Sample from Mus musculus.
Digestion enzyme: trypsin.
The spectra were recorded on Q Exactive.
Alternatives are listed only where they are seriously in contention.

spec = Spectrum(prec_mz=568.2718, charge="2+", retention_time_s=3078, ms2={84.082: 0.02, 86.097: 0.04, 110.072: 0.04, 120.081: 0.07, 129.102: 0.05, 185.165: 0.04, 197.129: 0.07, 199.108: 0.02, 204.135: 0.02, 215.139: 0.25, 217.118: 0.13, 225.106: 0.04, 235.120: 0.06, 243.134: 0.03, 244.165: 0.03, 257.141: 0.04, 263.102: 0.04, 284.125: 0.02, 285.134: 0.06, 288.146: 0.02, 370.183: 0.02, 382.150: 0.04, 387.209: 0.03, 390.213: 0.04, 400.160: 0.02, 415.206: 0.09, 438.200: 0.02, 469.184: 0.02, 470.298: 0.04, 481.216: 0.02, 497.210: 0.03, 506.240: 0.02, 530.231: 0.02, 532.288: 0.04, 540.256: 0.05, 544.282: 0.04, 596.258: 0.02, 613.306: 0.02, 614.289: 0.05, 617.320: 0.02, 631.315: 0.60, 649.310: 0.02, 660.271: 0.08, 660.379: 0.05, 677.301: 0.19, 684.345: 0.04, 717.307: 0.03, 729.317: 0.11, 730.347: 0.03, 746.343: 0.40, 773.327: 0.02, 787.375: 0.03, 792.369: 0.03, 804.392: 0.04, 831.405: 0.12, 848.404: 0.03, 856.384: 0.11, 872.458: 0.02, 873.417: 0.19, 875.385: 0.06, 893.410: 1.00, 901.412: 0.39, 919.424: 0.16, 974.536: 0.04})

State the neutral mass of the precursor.
The neutral mass is 1134.529 Da, from (m/z − 1.00728) × 2.

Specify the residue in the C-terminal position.
T = threonine.

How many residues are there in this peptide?
10 residues long.

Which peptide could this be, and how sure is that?
EIFDSRGNPT
Est. probability: 0.99

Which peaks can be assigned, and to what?
86.097 imm. L/I, 120.081 imm. F, 199.108 y2-H2O, 215.139 a2, 217.118 y2, 243.134 b2, 263.102 FD internal, 415.206 SRGN internal, 438.200 y8-H2O++, 544.282 y5, 613.306 y6-H2O, 614.289 y6-NH3, 631.315 y6, 729.317 y7-NH3, 730.347 b6-H2O, 746.343 y7, 787.375 b7-H2O, 893.410 y8, 901.412 b8-H2O, 919.424 b8

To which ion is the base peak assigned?
The peak at m/z 893.410 belongs to y8, i.e. the last 8 residues (FDSRGNPT), charge 1+.